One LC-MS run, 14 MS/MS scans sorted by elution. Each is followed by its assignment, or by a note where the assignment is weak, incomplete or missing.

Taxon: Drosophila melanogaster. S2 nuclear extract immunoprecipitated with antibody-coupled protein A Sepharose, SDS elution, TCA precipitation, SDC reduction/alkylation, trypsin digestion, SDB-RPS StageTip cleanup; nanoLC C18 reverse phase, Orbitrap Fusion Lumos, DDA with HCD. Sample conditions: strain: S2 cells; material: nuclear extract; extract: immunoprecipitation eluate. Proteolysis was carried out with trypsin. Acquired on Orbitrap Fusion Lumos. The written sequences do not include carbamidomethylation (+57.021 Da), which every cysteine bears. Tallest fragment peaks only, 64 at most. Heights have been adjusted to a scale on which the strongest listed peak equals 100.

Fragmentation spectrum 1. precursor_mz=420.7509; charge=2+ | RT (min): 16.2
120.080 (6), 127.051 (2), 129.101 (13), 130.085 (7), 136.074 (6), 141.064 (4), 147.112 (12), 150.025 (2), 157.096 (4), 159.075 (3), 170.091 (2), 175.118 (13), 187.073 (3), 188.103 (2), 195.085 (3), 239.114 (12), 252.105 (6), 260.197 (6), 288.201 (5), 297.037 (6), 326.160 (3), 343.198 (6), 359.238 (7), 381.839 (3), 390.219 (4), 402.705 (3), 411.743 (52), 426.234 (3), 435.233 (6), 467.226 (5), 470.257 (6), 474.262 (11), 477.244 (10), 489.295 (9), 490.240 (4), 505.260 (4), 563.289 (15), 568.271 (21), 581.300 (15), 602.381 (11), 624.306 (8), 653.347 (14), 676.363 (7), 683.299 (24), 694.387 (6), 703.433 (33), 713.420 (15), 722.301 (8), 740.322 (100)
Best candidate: HTITQIK - almost certain, 98%
Modifications: none
Elemental formula: C37H65N11O11
Precursor error: +0.9 ppm
Protein's organism: Drosophila melanogaster
Measured neutral mass: 839.487 Da
Ion assignments:
y1: 147.112
y2: 260.197
y4: 489.295
y5: 602.381
y6: 703.433
b2: 239.114
b5: 581.300
b6: 694.387
y1-H2O: 129.101
y1-NH3: 130.085
b4-H2O: 435.233
b5-H2O: 563.289
precursor-H2O++: 411.743
internal ITQ: 343.198

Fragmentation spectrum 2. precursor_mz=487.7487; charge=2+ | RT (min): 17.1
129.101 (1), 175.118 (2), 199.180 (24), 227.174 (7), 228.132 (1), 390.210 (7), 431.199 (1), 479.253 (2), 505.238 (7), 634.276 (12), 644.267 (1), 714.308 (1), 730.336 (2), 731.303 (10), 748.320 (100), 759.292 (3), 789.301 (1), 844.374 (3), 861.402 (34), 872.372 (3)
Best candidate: ILNEDQSR - almost certain, 99%
Modifications: none
Elemental formula: C39H67N13O16
Precursor error: -0.0 ppm
Measured neutral mass: 973.483 Da
Ion assignments:
y1: 175.118
y3: 390.210
y4: 505.238
y5: 634.276
y6: 748.320
y7: 861.402
y7++: 431.199
b2: 227.174
y7-NH3: 844.374
a2: 199.180
internal LN: 228.132

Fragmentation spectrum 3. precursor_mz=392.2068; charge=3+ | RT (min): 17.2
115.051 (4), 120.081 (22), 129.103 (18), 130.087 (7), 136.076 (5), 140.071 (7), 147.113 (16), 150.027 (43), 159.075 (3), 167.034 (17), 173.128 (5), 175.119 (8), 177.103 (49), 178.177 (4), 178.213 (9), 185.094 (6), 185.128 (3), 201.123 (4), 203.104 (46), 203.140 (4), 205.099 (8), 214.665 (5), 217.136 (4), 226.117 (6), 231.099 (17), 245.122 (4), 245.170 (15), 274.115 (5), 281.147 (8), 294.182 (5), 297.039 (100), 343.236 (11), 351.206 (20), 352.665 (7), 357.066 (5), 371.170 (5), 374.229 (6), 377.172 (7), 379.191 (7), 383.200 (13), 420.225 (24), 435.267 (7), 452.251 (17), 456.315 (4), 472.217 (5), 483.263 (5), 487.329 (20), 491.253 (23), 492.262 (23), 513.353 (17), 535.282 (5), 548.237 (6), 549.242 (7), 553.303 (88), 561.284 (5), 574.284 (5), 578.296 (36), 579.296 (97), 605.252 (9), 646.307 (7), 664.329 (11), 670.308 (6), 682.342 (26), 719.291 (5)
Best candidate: KITIGGGGNKDD - highly likely, 90%
Modifications: none
Elemental formula: C48H83N15O19
Precursor error: -0.3 ppm
Protein's organism: Drosophila melanogaster
Measured neutral mass: 1173.599 Da
Ion assignments:
y3: 377.172
y5: 548.237
y6: 605.252
y8: 719.291
b3: 343.236
b4: 456.315

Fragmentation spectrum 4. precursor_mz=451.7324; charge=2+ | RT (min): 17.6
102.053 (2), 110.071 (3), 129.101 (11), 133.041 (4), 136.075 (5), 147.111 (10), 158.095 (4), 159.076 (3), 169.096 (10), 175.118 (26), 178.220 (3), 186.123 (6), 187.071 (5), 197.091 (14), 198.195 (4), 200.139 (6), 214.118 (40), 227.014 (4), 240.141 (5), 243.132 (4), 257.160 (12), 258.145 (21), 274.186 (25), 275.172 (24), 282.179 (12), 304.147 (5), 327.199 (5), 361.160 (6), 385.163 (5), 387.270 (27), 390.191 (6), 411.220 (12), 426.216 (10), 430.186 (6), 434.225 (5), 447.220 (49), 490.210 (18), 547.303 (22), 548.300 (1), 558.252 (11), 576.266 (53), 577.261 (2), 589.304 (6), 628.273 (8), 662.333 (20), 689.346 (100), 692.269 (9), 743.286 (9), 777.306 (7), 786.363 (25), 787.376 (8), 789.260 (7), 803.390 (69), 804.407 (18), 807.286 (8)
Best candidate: VNLEGDQK - almost certain, 99%
Modifications: none
Elemental formula: C37H63N11O15
Precursor error: -0.3 ppm
Protein's organism: Drosophila melanogaster
Measured neutral mass: 901.450 Da
Ion assignments:
y1: 147.111
y2: 275.172
y3: 390.191
y4: 447.220
y5: 576.266
y6: 689.346
y7: 803.390
b2: 214.118
b3: 327.199
y1-H2O: 129.101
y2-H2O: 257.160
y2-NH3: 258.145
y4-NH3: 430.186
y5-H2O: 558.252
y7-NH3: 786.363
b2-NH3: 197.091
a2: 186.123
internal EG-CO: 159.076
internal EG: 187.071
internal LE: 243.132

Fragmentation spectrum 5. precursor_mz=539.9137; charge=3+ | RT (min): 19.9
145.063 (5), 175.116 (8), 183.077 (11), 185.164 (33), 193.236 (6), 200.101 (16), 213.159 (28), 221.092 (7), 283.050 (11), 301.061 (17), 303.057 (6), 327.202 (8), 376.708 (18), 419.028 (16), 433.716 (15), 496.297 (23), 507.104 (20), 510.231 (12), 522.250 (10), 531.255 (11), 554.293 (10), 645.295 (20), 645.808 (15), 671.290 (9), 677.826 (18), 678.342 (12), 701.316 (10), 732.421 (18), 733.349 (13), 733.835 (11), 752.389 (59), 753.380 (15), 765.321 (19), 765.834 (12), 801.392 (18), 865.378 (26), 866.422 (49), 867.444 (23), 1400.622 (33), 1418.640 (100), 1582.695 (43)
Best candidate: AQECM(ox)SYHVALHR - highly likely, 90%
Modifications: oxidation on M5
Elemental formula: C67H104N22O21S2
Precursor error: +0.3 ppm
Measured neutral mass: 1616.719 Da
Ion assignments:
y1: 175.116
y4: 496.297
y6: 732.421
y10++: 645.295
y11: 1418.640
b2: 200.101
y11-H2O: 1400.622
y12-NH3++: 765.321
b2-NH3: 183.077

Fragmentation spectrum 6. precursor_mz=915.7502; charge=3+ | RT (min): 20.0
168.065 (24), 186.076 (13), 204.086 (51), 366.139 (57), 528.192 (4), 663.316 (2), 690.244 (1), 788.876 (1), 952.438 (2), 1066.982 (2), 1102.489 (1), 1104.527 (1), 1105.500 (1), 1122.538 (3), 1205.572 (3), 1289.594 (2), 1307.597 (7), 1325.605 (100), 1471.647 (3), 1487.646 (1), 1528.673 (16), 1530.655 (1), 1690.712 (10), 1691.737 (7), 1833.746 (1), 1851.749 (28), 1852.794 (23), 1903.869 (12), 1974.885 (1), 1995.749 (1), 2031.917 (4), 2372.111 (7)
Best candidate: DEEPAATGAPETPEADGGGHTTSHAALR - about even, 60%
Measured neutral mass: 2744.229 Da
Ion assignments:
y16++: 788.876
y19: 1903.869
y19++: 952.438
y20: 1974.885
y21: 2031.917
y22++: 1066.982
y23++: 1102.489
y25: 2372.111

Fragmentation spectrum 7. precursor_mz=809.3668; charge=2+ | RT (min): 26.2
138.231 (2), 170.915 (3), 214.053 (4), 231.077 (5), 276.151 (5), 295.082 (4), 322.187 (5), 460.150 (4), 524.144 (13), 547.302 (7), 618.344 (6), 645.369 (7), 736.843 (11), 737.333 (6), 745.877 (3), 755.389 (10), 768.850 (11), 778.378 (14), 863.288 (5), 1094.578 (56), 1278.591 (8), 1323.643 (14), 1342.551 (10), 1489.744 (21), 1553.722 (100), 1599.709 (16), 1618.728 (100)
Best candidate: M(ox)M(ox)NDPLEHATGIEK - highly likely, 90%
Modifications: oxidation on M1 and oxidation on M2
Elemental formula: C66H108N18O25S2
Precursor error: +1.0 ppm
Protein's organism: Drosophila melanogaster
Measured neutral mass: 1616.719 Da
Ion assignments:
y2: 276.151
y5: 547.302
y6: 618.344
y7: 755.389
y10: 1094.578
y12: 1323.643
b2: 295.082
b4: 524.144
b12: 1342.551
b2-CH4SO: 231.077
b4-CH4SO: 460.150

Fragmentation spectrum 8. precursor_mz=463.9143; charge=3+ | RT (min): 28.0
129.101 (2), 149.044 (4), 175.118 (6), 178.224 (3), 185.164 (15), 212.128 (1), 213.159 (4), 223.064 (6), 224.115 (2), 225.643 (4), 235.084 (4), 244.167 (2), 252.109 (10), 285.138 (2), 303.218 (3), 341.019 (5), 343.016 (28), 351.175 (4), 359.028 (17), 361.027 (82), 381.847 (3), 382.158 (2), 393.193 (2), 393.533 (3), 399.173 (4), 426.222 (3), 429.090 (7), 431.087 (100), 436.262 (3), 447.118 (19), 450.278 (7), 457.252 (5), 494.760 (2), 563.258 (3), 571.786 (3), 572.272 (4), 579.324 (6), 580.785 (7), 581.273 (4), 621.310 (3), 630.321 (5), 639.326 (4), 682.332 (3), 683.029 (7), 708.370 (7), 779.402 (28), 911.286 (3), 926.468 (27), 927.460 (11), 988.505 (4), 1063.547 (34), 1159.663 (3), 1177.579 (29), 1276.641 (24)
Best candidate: LVNHFAEEFKR - almost certain, 99%
Modifications: none
Elemental formula: C64H96N18O17
Precursor error: +0.7 ppm
Measured neutral mass: 1388.721 Da
Ion assignments:
y1: 175.118
y2: 303.218
y3: 450.278
y3++: 225.643
y4: 579.324
y5: 708.370
y6: 779.402
y7: 926.468
y8: 1063.547
y9: 1177.579
y9+++: 393.193
y10: 1276.641
b2: 213.159
y9-NH3++: 580.785
y10-NH3++: 630.321
a2: 185.164
internal VNH: 351.175
internal NHF: 399.173

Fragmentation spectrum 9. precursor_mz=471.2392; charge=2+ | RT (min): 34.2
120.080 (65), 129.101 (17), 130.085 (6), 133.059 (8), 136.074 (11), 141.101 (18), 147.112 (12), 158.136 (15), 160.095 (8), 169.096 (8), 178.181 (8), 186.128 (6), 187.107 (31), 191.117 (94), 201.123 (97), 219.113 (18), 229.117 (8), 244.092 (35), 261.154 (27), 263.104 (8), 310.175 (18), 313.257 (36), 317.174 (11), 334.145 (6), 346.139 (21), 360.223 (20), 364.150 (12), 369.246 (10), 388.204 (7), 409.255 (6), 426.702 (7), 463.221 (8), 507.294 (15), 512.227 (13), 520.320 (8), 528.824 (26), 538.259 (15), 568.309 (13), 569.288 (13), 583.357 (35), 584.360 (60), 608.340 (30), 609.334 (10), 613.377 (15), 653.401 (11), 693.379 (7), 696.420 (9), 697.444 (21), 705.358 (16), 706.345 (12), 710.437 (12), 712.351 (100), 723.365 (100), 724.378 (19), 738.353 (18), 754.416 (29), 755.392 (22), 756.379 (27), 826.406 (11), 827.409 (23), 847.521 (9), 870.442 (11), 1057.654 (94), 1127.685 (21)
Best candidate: AFDTFVNK - almost certain, 99%
Modifications: none
Elemental formula: C44H64N10O13
Precursor error: -1.7 ppm
Measured neutral mass: 940.464 Da
Ion assignments:
y1: 147.112
y2: 261.154
y3: 360.223
y4: 507.294
y5: 608.340
y6: 723.365
y7: 870.442
b2: 219.113
b3: 334.145
y1-H2O: 129.101
y1-NH3: 130.085
y6-H2O: 705.358
y6-NH3: 706.345
a2: 191.117
internal FDT-H2O: 346.139
internal FDT: 364.150
internal DTFV: 463.221
immonium F: 120.080

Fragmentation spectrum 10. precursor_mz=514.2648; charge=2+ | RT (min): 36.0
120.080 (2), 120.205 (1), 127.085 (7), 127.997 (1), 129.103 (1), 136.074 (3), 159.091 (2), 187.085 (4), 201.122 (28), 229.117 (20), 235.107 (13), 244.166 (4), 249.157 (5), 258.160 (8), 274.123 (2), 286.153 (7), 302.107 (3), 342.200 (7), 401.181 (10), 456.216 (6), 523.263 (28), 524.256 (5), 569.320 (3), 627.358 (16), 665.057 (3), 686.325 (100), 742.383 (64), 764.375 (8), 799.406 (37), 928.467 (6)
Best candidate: DLIYGQYR - highly likely, 90%
Modifications: none
Elemental formula: C47H70N12O14
Precursor error: +1.6 ppm
Protein's organism: Drosophila melanogaster
Measured neutral mass: 1026.515 Da
Ion assignments:
y4: 523.263
y5: 686.325
y6: 799.406
b2: 229.117
b3: 342.200
a2: 201.122
immonium Y: 136.074

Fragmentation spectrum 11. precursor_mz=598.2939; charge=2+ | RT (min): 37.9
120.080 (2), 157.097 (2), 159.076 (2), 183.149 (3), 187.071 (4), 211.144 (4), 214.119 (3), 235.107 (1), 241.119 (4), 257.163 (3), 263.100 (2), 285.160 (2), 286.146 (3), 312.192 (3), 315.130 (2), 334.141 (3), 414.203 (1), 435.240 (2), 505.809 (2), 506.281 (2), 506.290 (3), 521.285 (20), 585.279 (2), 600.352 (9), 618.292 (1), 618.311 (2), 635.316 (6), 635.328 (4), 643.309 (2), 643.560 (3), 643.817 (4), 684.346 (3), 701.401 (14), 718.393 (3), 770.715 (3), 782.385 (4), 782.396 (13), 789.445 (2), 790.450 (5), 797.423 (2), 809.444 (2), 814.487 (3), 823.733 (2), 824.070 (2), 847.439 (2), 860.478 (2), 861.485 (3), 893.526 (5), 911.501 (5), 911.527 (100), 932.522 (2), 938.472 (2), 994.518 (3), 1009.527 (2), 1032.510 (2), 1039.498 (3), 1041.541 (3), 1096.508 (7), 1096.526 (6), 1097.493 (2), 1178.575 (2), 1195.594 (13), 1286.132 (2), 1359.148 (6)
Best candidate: VGGAEFEALM(ox)R - highly likely, 90%
Modifications: oxidation on M10
Elemental formula: C51H82N14O17S
Precursor error: +2.5 ppm
Measured neutral mass: 1194.573 Da
Ion assignments:
y3: 435.240
y4: 506.281
y5: 635.316
y6: 782.385
y9: 1039.498
y10: 1096.508
b2: 157.097
b3: 214.119
b4: 285.160
b5: 414.203
y5-NH3: 618.292
y6-CH4SO: 718.393
y10-CH4SO: 1032.510
a4: 257.163
immonium F: 120.080

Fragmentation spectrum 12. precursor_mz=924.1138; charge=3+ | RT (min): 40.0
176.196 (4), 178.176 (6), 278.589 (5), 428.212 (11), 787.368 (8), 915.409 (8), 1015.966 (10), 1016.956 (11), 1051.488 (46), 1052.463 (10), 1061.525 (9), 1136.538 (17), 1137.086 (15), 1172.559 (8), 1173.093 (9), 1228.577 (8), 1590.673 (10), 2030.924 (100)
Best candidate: AIQDAGIAPEDVTYVNAHATSTPTGDR - about even, 60%
Measured neutral mass: 2769.320 Da
Ion assignments:
y19: 2030.924
y19++: 1015.966
y20++: 1051.488
y22++: 1136.538
b4: 428.212
y15-NH3++: 787.368

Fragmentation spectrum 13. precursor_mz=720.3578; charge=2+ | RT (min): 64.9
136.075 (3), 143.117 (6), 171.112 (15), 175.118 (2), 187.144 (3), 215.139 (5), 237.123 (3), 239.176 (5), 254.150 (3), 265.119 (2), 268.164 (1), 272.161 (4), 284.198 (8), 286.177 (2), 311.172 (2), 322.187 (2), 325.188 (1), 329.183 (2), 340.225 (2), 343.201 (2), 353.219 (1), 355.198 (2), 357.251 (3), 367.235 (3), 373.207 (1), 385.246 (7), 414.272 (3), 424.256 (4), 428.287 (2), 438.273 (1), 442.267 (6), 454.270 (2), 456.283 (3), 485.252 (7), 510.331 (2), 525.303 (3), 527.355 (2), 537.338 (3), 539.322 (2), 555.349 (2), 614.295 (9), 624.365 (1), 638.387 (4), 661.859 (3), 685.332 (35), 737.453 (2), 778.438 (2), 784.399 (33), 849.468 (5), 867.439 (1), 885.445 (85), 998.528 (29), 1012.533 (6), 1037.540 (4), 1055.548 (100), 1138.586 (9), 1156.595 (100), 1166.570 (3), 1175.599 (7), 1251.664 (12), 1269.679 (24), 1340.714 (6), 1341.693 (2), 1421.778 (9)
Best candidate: YTYYALEFLEK - highly likely, 90%
Modifications: none
Elemental formula: C71H98N12O20
Precursor error: -0.7 ppm
Protein's organism: Drosophila melanogaster
Measured neutral mass: 1438.701 Da
Ion assignments:
y6: 778.438
y7: 849.468
y8: 1012.533
y9: 1175.599
b2: 265.119
a2: 237.123
immonium Y: 136.075
Probable co-eluting peptide: VALTGLTVAEYFR (2+), giving b2 171.112, y1 175.118, b3 284.198, y2 322.187, b4 385.246, b5 442.267, y3 485.252, b6 555.349, y4 614.295, y5 685.332, y6 784.399, y7 885.445, y8 998.528, y9 1055.548, y10 1156.595, y11 1269.679, y12 1340.714

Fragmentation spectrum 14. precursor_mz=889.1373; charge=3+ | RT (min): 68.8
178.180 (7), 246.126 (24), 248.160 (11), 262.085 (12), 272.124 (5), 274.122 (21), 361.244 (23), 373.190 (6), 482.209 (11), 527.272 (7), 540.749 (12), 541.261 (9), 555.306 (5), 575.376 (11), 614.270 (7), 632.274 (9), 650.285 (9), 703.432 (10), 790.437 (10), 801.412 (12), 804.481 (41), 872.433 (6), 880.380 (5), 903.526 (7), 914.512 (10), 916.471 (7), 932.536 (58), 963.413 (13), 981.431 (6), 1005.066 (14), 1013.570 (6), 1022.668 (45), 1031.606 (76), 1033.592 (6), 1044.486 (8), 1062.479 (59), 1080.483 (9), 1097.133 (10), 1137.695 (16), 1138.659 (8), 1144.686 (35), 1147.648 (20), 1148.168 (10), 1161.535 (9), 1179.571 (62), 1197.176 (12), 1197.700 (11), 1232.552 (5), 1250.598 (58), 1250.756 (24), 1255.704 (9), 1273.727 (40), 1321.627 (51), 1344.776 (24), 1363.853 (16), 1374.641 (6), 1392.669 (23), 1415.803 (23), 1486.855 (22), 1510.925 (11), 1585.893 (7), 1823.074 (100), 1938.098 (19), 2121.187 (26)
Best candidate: TCTSTVTETVVAAAELVQTQTILTK - almost certain, 99%
Modifications: only the fixed ones
Elemental formula: C113H197N29O42S
Precursor error: +0.3 ppm
Protein's organism: Drosophila melanogaster
Measured neutral mass: 2664.390 Da
Ion assignments:
y2: 248.160
y3: 361.244
y5: 575.376
y6: 703.432
y7: 804.481
y8: 932.536
y9: 1031.606
y10: 1144.686
y11: 1273.727
y12: 1344.776
y13: 1415.803
y14: 1486.855
y15: 1585.893
b2: 262.085
b6: 650.285
b8: 880.380
b9: 981.431
b10: 1080.483
b11: 1179.571
b12: 1250.598
b13: 1321.627
b14: 1392.669
y8-H2O: 914.512
y11-H2O: 1255.704
b6-H2O: 632.274
b9-H2O: 963.413
b10-H2O: 1062.479
b11-H2O: 1161.535
b14-H2O: 1374.641
internal AAE: 272.124